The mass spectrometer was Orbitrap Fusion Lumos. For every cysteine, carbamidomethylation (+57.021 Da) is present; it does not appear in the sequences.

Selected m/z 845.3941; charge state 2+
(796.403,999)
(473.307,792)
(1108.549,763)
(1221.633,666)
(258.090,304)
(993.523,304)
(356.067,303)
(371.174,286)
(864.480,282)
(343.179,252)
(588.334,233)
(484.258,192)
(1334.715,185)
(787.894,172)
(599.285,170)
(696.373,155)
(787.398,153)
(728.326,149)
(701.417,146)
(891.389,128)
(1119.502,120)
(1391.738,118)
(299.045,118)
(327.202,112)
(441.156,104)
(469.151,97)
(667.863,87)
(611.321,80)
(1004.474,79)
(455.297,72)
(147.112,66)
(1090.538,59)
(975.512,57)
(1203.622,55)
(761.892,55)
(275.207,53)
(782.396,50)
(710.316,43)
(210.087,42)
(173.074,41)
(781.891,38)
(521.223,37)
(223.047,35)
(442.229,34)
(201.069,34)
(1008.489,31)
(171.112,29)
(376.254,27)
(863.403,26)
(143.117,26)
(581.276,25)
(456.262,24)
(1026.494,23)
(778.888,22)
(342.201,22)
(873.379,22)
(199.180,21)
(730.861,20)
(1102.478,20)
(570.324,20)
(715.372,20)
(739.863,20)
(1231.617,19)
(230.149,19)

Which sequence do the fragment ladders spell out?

With m/z 845.3941 and charge 2+, the precursor has a neutral mass of 1688.774 Da.

y series, C-terminal end first, starting from the mass of water plus a proton (19.018):
y1 147.112: +128.094 = K
y2 275.207: +128.095 = K
y3 376.254: +101.047 = T
y4 473.307: +97.053 = P
y5 588.334: +115.027 = D
y6 701.417: +113.083 = L/I
y7 864.480: +163.063 = Y
y8 993.523: +129.043 = E
y9 1108.549: +115.026 = D
y10 1221.633: +113.084 = L/I
y11 1334.715: +113.082 = L/I
y12 1391.738: +57.023 = G
Gap from the last y ion to MH+: 298.04 = an open gap

From a start of one proton (1.007), the b ions read from the N-terminal end:
b(n) 299.045: +298.038 = an open gap
b(n) 356.067: +57.022 = G
b(n) 469.151: +113.084 = L/I

Putting the steps together: [gap 298.038]GLLDEYLDPTKK. This is not a full sequence. L = Leu or Ile.

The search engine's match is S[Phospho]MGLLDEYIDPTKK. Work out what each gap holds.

298.038: S[Phospho]M, 298.039 by calculation
The peptide's calculated mass is 1688.773 Da.

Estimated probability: 0.99
Peak annotations:
796.403,precursor-98^2+
473.307,y4
1108.549,y9
1221.633,y10
258.090,b3-98
993.523,y8
356.067,b3
371.174,b4-98
864.480,y7
588.334,y5
484.258,b5-98
1334.715,y11
599.285,b6-98
696.373,y12^2+
728.326,b7-98
701.417,y6
891.389,b8-98
1119.502,b10-98
1391.738,y12
299.045,b2
327.202,internal PTK
441.156,a4
469.151,b4
667.863,y11^2+
611.321,y10^2+
1004.474,b9-98
455.297,y4-18
147.112,y1
1090.538,y9-18
975.512,y8-18
1203.622,y10-18
761.892,y13^2+
275.207,y2
521.223,internal LDEY
442.229,internal DPTK
201.069,b2-98
171.112,internal GL
376.254,y3
143.117,internal GL-28
342.201,internal LLD
570.324,y5-18
230.149,internal TK